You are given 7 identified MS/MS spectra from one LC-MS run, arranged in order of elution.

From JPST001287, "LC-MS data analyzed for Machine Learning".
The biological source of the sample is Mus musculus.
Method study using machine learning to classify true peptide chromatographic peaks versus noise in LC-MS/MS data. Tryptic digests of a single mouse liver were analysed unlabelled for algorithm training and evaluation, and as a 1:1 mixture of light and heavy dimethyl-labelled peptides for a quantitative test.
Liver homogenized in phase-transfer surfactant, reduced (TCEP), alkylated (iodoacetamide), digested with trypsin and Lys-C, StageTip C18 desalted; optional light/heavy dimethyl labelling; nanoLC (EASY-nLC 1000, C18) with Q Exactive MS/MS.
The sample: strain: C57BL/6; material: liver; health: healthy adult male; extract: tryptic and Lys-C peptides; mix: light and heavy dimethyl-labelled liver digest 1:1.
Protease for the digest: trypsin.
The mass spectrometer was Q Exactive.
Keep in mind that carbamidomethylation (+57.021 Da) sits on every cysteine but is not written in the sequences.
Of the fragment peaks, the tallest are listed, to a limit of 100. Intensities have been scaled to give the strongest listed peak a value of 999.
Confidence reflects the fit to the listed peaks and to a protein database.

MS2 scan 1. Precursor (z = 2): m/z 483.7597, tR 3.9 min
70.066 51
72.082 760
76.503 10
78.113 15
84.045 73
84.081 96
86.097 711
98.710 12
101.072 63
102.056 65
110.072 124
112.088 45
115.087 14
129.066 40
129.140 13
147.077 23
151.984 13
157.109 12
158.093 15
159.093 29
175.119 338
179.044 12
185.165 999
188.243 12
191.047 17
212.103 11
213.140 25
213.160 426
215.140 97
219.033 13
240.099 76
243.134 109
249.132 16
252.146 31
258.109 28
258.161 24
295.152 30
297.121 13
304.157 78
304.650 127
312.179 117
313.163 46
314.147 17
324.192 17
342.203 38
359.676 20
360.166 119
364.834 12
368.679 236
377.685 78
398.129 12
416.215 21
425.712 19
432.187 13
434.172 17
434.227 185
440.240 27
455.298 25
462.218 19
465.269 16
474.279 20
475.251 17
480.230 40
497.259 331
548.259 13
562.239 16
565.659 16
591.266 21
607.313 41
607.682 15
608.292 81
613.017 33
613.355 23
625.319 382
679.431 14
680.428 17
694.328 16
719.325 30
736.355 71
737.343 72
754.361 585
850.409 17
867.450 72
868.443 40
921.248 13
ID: VLEQGQHR, firm
Modifications: none | Backbone bonds with an ion: 7 of 7 | Precursor neutral mass: 965.505 Da | Order not fixed by the main ion series: none
Peak identities: [(72.082, "imm V"), (84.045, "imm E-H2O"), (86.097, "imm L/I"), (101.072, "imm Q"), (102.056, "imm E"), (110.072, "imm H"), (112.088, "imm R-NH3"), (157.109, "y(1)-H2O"), (158.093, "y(1)-NH3"), (175.119, "y(1)"), (185.165, "a(2)"), (213.160, "b(2)"), (215.140, "int. LE-CO"), (240.099, "int. EQ-H2O"), (243.134, "int. LE"), (249.132, "y(4)^2+"), (258.109, "int. EQ"), (295.152, "y(2)-NH3"), (304.650, "y(5)-NH3^2+"), (312.179, "y(2)"), (313.163, "y(5)^2+"), (314.147, "int. QGQ"), (324.192, "b(3)-H2O"), (342.203, "b(3)"), (368.679, "y(6)-H2O^2+"), (377.685, "y(6)^2+"), (425.712, "y(7)-NH3^2+"), (434.227, "y(7)^2+"), (440.240, "y(3)"), (475.251, "precursor-NH3^2+"), (480.230, "y(4)-NH3"), (497.259, "y(4)"), (608.292, "y(5)-NH3"), (625.319, "y(5)"), (736.355, "y(6)-H2O"), (754.361, "y(6)"), (867.450, "y(7)")]

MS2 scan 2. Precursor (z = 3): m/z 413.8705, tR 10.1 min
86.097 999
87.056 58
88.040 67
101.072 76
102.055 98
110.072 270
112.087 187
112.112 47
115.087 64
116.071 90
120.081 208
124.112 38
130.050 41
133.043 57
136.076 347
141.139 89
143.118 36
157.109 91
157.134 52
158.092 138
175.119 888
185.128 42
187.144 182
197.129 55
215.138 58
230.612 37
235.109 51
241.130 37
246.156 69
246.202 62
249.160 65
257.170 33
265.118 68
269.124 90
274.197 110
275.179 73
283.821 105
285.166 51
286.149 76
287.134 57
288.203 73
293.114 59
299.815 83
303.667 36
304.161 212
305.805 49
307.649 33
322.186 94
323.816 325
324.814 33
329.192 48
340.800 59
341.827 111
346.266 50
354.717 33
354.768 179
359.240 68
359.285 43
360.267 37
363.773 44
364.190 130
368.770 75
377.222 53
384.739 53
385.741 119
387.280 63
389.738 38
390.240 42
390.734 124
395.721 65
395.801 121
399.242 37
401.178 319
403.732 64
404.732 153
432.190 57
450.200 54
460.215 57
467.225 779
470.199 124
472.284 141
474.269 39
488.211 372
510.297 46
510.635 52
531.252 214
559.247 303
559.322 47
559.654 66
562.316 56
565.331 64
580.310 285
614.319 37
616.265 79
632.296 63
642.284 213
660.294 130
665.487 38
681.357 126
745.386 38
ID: REDSATLYER, firm
Modifications: none | Backbone bonds with an ion: 8 of 9 | Precursor neutral mass: 1238.590 Da | Order not fixed by the main ion series: R1-E2
Peak identities: [(86.097, "imm L/I"), (88.040, "imm D"), (102.055, "imm E"), (112.087, "imm R-NH3"), (136.076, "imm Y"), (157.109, "y(1)-H2O"), (158.092, "y(1)-NH3"), (175.119, "y(1)"), (187.144, "int. TL-CO"), (197.129, "int. TL-H2O"), (215.138, "int. TL"), (265.118, "int. YE-CO"), (269.124, "b(2)-NH3"), (286.149, "b(2)"), (287.134, "y(2)-NH3"), (293.114, "int. YE"), (304.161, "y(2)"), (401.178, "b(3)"), (450.200, "y(3)-NH3"), (460.215, "b(8)-NH3^2+"), (467.225, "y(3)"), (470.199, "b(4)-H2O"), (488.211, "b(4)"), (531.252, "a(5)"), (559.247, "b(5)"), (580.310, "y(4)"), (632.296, "a(6)"), (642.284, "b(6)-H2O"), (660.294, "b(6)"), (681.357, "y(5)")]

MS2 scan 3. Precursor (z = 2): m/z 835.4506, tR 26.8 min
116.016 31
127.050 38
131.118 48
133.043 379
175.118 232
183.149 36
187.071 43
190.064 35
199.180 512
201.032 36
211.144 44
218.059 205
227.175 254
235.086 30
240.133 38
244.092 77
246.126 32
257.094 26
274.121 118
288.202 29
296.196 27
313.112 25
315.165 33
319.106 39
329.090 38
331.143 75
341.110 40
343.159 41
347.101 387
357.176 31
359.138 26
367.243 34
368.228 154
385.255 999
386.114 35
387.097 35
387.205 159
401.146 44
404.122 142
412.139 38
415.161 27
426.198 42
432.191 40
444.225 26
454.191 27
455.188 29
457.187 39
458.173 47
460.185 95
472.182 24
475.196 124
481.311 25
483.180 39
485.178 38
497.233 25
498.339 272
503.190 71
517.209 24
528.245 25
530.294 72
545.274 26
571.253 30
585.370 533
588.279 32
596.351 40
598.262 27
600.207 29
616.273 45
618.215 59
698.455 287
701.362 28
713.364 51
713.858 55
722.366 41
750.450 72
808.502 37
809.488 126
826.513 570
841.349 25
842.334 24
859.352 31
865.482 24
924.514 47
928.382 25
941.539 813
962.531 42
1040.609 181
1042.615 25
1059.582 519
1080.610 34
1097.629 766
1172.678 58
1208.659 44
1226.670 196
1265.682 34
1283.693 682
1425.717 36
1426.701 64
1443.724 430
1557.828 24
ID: ILCGEGVDQLSLPLR, firm
Modifications: only the fixed ones | Backbone bonds with an ion: 13 of 14 | Precursor neutral mass: 1668.887 Da | Order not fixed by the main ion series: none
Peak identities: [(133.043, "imm C(cam)"), (175.118, "y(1)"), (183.149, "int. LP-CO"), (187.071, "int. GE"), (190.064, "int. CG-CO"), (199.180, "a(2)"), (211.144, "int. LP"), (218.059, "int. CG"), (227.175, "b(2)"), (244.092, "int. DQ"), (246.126, "int. LC-CO"), (274.121, "int. LC"), (288.202, "y(2)"), (329.090, "int. CGE-H2O"), (331.143, "int. LCG"), (343.159, "int. VDQ"), (347.101, "int. CGE"), (357.176, "int. DQL"), (367.243, "y(3)-H2O"), (368.228, "y(3)-NH3"), (385.255, "y(3)"), (387.205, "b(3)"), (404.122, "int. CGEG"), (444.225, "b(4)"), (460.185, "int. LCGE"), (481.311, "y(4)-NH3"), (498.339, "y(4)"), (585.370, "y(5)"), (698.455, "y(6)"), (713.364, "y(13)-H2O^2+"), (713.858, "y(13)-NH3^2+"), (722.366, "y(13)^2+"), (808.502, "y(7)-H2O"), (809.488, "y(7)-NH3"), (826.513, "y(7)"), (924.514, "y(8)-NH3"), (941.539, "y(8)"), (1040.609, "y(9)"), (1080.610, "y(10)-NH3"), (1097.629, "y(10)"), (1208.659, "y(11)-H2O"), (1226.670, "y(11)"), (1265.682, "y(12)-H2O"), (1283.693, "y(12)"), (1425.717, "y(13)-H2O"), (1426.701, "y(13)-NH3"), (1443.724, "y(13)")]

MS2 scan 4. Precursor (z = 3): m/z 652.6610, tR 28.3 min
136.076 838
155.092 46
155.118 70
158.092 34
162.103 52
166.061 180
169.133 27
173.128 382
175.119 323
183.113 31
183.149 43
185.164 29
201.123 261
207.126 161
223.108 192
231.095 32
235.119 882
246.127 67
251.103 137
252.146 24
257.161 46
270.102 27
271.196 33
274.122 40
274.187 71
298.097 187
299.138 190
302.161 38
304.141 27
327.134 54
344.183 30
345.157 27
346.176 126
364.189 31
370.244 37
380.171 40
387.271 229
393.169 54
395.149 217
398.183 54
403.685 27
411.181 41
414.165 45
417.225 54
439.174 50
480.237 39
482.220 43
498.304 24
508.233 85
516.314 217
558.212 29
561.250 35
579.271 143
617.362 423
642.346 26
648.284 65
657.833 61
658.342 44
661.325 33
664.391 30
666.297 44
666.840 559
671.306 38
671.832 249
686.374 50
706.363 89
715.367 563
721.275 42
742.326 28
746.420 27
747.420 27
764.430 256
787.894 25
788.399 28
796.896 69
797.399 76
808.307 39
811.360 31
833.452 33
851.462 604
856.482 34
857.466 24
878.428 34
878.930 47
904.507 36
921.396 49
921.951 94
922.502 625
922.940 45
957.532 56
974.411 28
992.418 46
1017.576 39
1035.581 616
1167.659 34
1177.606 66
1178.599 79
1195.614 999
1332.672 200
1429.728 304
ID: LSYYPHCLASFTELVR, firm
Modifications: only the fixed ones | Backbone bonds with an ion: 15 of 15 | Precursor neutral mass: 1954.961 Da | Order not fixed by the main ion series: none
Peak identities: [(136.076, "imm Y"), (158.092, "y(1)-NH3"), (173.128, "a(2)"), (175.119, "y(1)"), (183.113, "b(2)-H2O"), (201.123, "b(2)"), (223.108, "int. SY-CO"), (235.119, "int. PH"), (246.127, "int. CL-CO"), (251.103, "int. SY"), (257.161, "y(2)-NH3"), (270.102, "int. HC-CO"), (274.122, "int. CL"), (274.187, "y(2)"), (298.097, "int. HC"), (299.138, "int. YY-CO"), (327.134, "int. YY"), (344.183, "int. TEL"), (345.157, "int. CLA"), (346.176, "b(3)-H2O"), (364.189, "b(3)"), (370.244, "y(3)-NH3"), (387.271, "y(3)"), (395.149, "int. PHC"), (398.183, "int. YPH"), (411.181, "int. HCL"), (414.165, "int. SYY"), (417.225, "y(7)-H2O^2+"), (482.220, "int. HCLA"), (498.304, "y(4)-H2O"), (508.233, "int. PHCL"), (516.314, "y(4)"), (558.212, "int. YPHC"), (561.250, "int. YYPH"), (579.271, "int. PHCLA"), (617.362, "y(5)"), (657.833, "y(11)-H2O^2+"), (666.840, "y(11)^2+"), (706.363, "y(12)-H2O^2+"), (715.367, "y(12)^2+"), (746.420, "y(6)-H2O"), (764.430, "y(6)"), (787.894, "y(13)-H2O^2+"), (788.399, "y(13)-H2O^2+ isotope"), (796.896, "y(13)^2+"), (797.399, "y(13)^2+ isotope"), (833.452, "y(7)-H2O"), (851.462, "y(7)"), (878.428, "y(14)^2+"), (878.930, "y(14)^2+ isotope"), (921.396, "b(7)"), (921.951, "y(15)^2+"), (922.502, "y(8)"), (1017.576, "y(9)-H2O"), (1035.581, "y(9)"), (1177.606, "y(10)-H2O"), (1195.614, "y(10)"), (1332.672, "y(11)"), (1429.728, "y(12)")]

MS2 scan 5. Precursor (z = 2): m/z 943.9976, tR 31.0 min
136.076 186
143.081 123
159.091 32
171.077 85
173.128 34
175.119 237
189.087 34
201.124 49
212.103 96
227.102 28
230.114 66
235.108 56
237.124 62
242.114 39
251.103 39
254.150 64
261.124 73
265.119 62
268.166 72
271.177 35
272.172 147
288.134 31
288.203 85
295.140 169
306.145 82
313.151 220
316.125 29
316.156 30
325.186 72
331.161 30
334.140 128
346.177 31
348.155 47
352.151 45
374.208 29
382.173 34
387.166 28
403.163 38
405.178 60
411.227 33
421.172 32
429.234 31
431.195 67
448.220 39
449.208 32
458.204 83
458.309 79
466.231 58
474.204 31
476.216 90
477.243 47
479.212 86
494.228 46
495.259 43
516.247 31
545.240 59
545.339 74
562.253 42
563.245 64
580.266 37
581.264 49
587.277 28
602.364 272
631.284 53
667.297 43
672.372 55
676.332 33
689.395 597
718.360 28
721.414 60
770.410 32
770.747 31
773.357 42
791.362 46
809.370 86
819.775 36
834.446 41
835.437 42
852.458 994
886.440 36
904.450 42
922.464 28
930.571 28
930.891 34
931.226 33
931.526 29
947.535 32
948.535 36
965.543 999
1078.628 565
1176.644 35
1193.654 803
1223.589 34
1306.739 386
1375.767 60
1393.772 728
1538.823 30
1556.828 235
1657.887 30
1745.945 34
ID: AASTYSLDILYSGSGILR, firm
Modifications: none | Backbone bonds with an ion: 15 of 17 | Precursor neutral mass: 1885.981 Da | Order not fixed by the main ion series: G15-I16
Peak identities: [(136.076, "imm Y"), (143.081, "b(2)"), (171.077, "int. ST-H2O"), (173.128, "int. SL-CO"), (175.119, "y(1)"), (189.087, "int. ST"), (201.124, "int. SL"), (212.103, "b(3)-H2O"), (230.114, "b(3)"), (237.124, "int. TY-CO"), (251.103, "int. YS"), (265.119, "int. TY"), (271.177, "y(2)-NH3"), (288.203, "y(2)"), (313.151, "b(4)-H2O"), (331.161, "b(4)"), (334.140, "int. STY-H2O"), (352.151, "int. STY"), (429.234, "int. SLDI"), (458.309, "y(4)"), (466.231, "a(5)"), (476.216, "b(5)-H2O"), (479.212, "int. YSLD"), (494.228, "b(5)"), (545.339, "y(5)"), (563.245, "b(6)-H2O"), (602.364, "y(6)"), (672.372, "y(7)-NH3"), (676.332, "b(7)-H2O"), (689.395, "y(7)"), (770.410, "y(14)-NH3^2+"), (791.362, "b(8)-H2O"), (809.370, "b(8)"), (834.446, "y(8)-H2O"), (835.437, "y(8)-NH3"), (852.458, "y(8)"), (904.450, "b(9)-H2O"), (947.535, "y(9)-H2O"), (948.535, "y(9)-H2O isotope"), (965.543, "y(9)"), (1078.628, "y(10)"), (1193.654, "y(11)"), (1306.739, "y(12)"), (1375.767, "y(13)-H2O"), (1393.772, "y(13)"), (1538.823, "y(14)-H2O"), (1556.828, "y(14)"), (1657.887, "y(15)")]

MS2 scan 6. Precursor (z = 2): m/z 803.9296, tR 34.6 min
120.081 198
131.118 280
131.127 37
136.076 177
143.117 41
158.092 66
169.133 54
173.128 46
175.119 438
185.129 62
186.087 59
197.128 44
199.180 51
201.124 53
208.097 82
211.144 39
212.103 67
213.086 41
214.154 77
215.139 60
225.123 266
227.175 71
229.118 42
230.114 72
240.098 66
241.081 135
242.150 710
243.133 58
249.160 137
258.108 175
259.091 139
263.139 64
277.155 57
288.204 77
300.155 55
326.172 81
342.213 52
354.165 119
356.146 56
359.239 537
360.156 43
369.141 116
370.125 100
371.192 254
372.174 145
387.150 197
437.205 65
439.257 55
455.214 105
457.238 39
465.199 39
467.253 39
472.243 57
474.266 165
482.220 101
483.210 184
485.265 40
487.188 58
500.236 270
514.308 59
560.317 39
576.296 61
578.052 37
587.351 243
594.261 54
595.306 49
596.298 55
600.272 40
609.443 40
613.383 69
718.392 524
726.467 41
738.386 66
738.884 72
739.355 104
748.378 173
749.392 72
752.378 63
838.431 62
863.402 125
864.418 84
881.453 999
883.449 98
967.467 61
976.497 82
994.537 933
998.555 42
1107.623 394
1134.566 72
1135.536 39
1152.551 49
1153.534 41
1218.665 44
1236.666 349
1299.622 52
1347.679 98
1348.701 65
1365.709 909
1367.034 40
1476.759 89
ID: IQEEILYMLDALR, firm
Modifications: none | Backbone bonds with an ion: 11 of 12 | Precursor neutral mass: 1605.845 Da | Order not fixed by the main ion series: I1-Q2
Peak identities: [(136.076, "imm Y"), (158.092, "y(1)-NH3"), (175.119, "y(1)"), (185.129, "int. AL"), (199.180, "int. IL-CO"), (201.124, "int. LD-CO"), (214.154, "a(2)"), (215.139, "int. EI-CO"), (225.123, "b(2)-NH3"), (227.175, "int. IL"), (229.118, "int. LD"), (230.114, "int. QE-CO"), (240.098, "int. QE-H2O"), (241.081, "int. EE-H2O"), (242.150, "b(2)"), (243.133, "int. EI"), (249.160, "int. LY-CO"), (258.108, "int. QE"), (259.091, "int. EE"), (277.155, "int. LY"), (288.204, "y(2)"), (300.155, "int. LDA"), (342.213, "y(3)-NH3"), (354.165, "b(3)-NH3"), (359.239, "y(3)"), (360.156, "int. MLD"), (369.141, "int. QEE-H2O"), (371.192, "b(3)"), (372.174, "int. EEI"), (387.150, "int. QEE"), (457.238, "y(4)-NH3"), (472.243, "a(4)"), (474.266, "y(4)"), (482.220, "b(4)-H2O"), (483.210, "b(4)-NH3"), (500.236, "b(4)"), (587.351, "y(5)"), (595.306, "b(5)-H2O"), (596.298, "b(5)-NH3"), (718.392, "y(6)"), (738.386, "y(12)-H2O^2+"), (738.884, "y(12)-H2O^2+ isotope"), (881.453, "y(7)"), (994.537, "y(8)"), (1107.623, "y(9)"), (1218.665, "y(10)-H2O"), (1236.666, "y(10)"), (1365.709, "y(11)")]

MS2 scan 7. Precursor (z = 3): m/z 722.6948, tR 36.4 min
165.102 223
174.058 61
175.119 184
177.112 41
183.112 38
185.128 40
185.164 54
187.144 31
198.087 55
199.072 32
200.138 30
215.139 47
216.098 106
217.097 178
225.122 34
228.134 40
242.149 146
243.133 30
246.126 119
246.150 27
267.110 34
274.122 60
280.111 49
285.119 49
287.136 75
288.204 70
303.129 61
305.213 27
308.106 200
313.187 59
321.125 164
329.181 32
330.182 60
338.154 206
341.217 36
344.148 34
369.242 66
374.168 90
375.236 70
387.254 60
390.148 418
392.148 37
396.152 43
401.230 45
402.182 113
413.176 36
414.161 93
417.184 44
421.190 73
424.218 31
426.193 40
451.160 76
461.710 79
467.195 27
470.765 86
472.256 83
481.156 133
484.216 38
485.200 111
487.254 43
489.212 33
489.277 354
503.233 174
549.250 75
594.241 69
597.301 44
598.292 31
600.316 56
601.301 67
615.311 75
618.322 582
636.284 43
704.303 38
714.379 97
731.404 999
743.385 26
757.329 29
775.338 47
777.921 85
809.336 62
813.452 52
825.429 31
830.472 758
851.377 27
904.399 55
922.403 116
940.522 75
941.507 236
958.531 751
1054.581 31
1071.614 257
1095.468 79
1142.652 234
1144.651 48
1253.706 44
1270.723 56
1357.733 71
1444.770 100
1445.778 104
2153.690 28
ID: [Acetyl]-MFCLQSSQALQVLENSLR, firm
Modifications: acetylation on the N-terminus | Backbone bonds with an ion: 17 of 17 | Precursor neutral mass: 2165.063 Da | Order not fixed by the main ion series: none
Peak identities: [(174.058, "b(1)"), (175.119, "y(1)"), (185.128, "int. AL"), (198.087, "int. QS-H2O"), (200.138, "int. QV-CO"), (215.139, "int. LE-CO"), (216.098, "int. QS"), (225.122, "int. LE-H2O"), (228.134, "int. QV"), (242.149, "int. LQ"), (243.133, "int. LE"), (246.126, "int. CL-CO"), (274.122, "int. CL"), (280.111, "int. FC-CO"), (285.119, "int. QSS-H2O"), (287.136, "int. SQA"), (288.204, "y(2)"), (303.129, "int. QSS"), (308.106, "int. FC"), (313.187, "int. QAL"), (321.125, "b(2)"), (329.181, "int. LQS"), (341.217, "int. LQV"), (374.168, "int. SSQA"), (375.236, "y(3)"), (402.182, "int. CLQ"), (421.190, "int. FCL"), (470.765, "y(8)-H2O^2+"), (472.256, "y(4)-NH3"), (481.156, "b(3)"), (489.212, "int. CLQS"), (489.277, "y(4)"), (549.250, "int. FCLQ"), (594.241, "b(4)"), (600.316, "y(5)-H2O"), (618.322, "y(5)"), (714.379, "y(6)-NH3"), (731.404, "y(6)"), (777.921, "y(14)-H2O^2+"), (809.336, "b(6)"), (813.452, "y(7)-NH3"), (830.472, "y(7)"), (940.522, "y(8)-H2O"), (941.507, "y(8)-NH3"), (958.531, "y(8)"), (1054.581, "y(9)-NH3"), (1071.614, "y(9)"), (1095.468, "b(9)"), (1142.652, "y(10)"), (1270.723, "y(11)"), (1357.733, "y(12)"), (1444.770, "y(13)"), (1445.778, "y(13) isotope")]